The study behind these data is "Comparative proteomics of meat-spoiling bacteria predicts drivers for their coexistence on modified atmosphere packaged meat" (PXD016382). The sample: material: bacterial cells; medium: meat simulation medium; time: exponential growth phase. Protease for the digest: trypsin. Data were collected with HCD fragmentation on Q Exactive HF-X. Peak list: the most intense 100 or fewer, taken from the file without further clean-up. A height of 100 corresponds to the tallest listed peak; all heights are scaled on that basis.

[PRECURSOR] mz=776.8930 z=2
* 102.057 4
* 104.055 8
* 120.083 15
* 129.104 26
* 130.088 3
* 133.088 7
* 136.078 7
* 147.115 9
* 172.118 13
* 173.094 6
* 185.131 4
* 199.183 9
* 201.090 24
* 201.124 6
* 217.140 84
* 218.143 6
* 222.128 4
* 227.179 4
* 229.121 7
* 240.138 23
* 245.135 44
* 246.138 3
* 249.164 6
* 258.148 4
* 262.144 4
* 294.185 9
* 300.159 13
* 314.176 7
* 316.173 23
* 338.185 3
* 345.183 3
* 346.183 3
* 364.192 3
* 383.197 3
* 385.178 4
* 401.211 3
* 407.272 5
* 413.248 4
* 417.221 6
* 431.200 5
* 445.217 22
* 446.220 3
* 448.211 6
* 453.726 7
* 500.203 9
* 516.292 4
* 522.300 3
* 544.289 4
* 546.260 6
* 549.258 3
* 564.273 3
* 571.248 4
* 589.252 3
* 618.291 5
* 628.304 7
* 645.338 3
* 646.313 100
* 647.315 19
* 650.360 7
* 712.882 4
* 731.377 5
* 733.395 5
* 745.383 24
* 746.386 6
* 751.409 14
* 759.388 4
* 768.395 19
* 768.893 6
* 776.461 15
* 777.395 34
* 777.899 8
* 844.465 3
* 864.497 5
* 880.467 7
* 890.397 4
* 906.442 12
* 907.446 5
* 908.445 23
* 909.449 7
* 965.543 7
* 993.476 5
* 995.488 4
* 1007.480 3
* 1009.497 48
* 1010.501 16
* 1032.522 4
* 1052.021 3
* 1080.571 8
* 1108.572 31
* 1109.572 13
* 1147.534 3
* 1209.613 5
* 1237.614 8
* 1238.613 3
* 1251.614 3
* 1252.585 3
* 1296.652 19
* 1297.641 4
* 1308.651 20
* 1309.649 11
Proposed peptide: MIAEVTYVPTGEDK
Estimated confidence: 99%
Competing matches: n/a
Theoretical neutral mass: 1551.7491 Da
Explained intensity: 65%
Cleavages seen: 11 of 13
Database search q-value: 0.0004
From protein: N-acetyltransferase (CKN69_00025, A0A2R7ZX64)
Measured neutral mass: 1551.771 Da
Stretches of unproven order: M1-I2, G11-E12
Fragment matches: immonium E 102.057 | immonium M 104.055 | y1-H2O 129.104 | y1-NH3 130.088 | immonium Y 136.078 | y1 147.115 | int(AE-CO) 173.094 | int(IA) 185.131 | int(AE) 201.090 | int(VT) 201.124 | a2 217.140 | a2 isotope 218.143 | int(EV) 229.121 | b2 245.135 | b2 isotope 246.138 | y2 262.144 | int(AEV) 300.159 | int(IAE) 314.176 | b3 316.173 | y7-H2O^2 364.192 | int(PTGE) 385.178 | int(AEVT) 401.211 | int(IAEV) 413.248 | a4 417.221 | b4 445.217 | b4 isotope 446.220 | y4 448.211 | int(PTGED) 500.203 | a5 516.292 | b5 544.289 | y5 549.258 | y6-H2O 628.304 | b6 645.338 | y6 646.313 | y6 isotope 647.315 | y7 745.383 | y7 isotope 746.386 | y8 908.445 | y8 isotope 909.449 | y9 1009.497 | y9 isotope 1010.501 | y10 1108.572 | y10 isotope 1109.572 | y11 1237.614 | y11 isotope 1238.613 | y12 1308.651 | y12 isotope 1309.649